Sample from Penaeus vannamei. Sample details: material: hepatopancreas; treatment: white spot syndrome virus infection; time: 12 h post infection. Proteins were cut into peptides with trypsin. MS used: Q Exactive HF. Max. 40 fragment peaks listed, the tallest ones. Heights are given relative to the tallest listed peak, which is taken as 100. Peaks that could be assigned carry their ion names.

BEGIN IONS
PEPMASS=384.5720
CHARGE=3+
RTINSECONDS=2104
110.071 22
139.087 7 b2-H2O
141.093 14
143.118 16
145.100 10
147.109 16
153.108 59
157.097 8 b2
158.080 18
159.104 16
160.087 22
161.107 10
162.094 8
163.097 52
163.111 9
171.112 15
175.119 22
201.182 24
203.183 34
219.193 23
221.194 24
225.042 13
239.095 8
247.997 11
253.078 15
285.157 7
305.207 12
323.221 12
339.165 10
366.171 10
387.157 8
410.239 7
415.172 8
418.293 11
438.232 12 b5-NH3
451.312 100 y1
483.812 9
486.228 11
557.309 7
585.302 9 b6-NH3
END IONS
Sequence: GVAINFVK(itraq8)
Certainty: 0.35
Alternatives: something else 0.65
Measured neutral mass: 1150.694 Da